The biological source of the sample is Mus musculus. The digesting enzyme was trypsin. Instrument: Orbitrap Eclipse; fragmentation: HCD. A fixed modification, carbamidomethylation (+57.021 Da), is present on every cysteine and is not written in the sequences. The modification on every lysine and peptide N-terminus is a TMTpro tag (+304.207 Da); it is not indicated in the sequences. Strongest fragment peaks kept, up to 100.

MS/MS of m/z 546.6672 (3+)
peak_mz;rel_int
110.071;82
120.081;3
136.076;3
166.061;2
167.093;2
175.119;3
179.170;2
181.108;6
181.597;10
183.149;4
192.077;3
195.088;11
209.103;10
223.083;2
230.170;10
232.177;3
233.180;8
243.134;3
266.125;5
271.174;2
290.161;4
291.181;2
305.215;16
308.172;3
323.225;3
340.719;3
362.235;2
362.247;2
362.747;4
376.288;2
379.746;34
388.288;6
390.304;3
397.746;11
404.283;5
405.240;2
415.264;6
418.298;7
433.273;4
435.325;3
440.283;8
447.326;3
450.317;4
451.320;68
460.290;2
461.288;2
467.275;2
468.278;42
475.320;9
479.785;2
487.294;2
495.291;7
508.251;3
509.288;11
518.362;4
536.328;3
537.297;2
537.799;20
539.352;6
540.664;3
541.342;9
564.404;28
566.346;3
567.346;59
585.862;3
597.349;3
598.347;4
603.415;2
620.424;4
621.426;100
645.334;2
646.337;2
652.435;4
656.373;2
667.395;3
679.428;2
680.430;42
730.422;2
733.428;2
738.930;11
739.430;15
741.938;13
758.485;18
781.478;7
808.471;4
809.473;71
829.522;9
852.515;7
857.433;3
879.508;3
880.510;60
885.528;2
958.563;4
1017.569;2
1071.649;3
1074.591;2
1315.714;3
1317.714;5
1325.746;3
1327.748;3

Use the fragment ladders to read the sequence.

Since the precursor at m/z 546.6672 has charge 3+, its neutral mass is 1636.980 Da.

y series, read from the C-terminus, starting from water plus a proton (19.018):
y1 451.320: +432.302 = K(+304.21)
y2 564.404: +113.084 = L/I
y3 621.426: +57.022 = G
y4 758.485: +137.059 = H
y5 829.522: +71.037 = A
y6 958.563: +129.041 = E
y7 1071.649: +113.086 = L/I
Last y ion to whole peptide (MH+): 566.34 = a gap that may be V + Y, after taking off the terminal +304.21 (this step gives no order)

Stepping through the b ions from the N-terminus, beginning from a proton (1.007):
b1 468.278: +467.271 = Y with the terminal +304.21
b2 567.346: +99.068 = V
b3 680.430: +113.084 = L/I
b4 809.473: +129.043 = E
b5 880.510: +71.037 = A
b6 1017.569: +137.059 = H
b7 1074.591: +57.022 = G
Subtract the last b ion from the whole peptide (MH+, less water): 545.39 = a gap that may be K(+304.21) + L/I (this step gives no order)

The match is the peptide YVLEAHGLK. Its calculated mass is 1636.980 Da. The mass differences alone cannot distinguish L from I.

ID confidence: 99%
Matched peaks: imm H (110.071) | imm Y (136.076) | internal-HG-28 (167.093) | internal-AH-28 (181.108) | internal-HG (195.088) | internal-AH (209.103) | internal-LE (243.134) | internal-AHG (266.125) | whole tag (305.215) | internal-HGL (308.172) | y4(2+) (379.746) | y5(2+) (415.264) | a1 (440.283) | y1 (451.320) | b1 (468.278) | y6(2+) (479.785) | b6(2+) (509.288) | y7(2+) (536.328) | b7(2+) (537.799) | a2 (539.352) | prec-18(3+) (540.664) | y2 (564.404) | b2 (567.346) | y8(2+) (585.862) | y3-18 (603.415) | y3 (621.426) | a3 (652.435) | b3 (680.430) | y4 (758.485) | a4 (781.478) | b4 (809.473) | y5 (829.522) | a5 (852.515) | b5 (880.510) | y6 (958.563) | b6 (1017.569) | y7 (1071.649) | b7 (1074.591)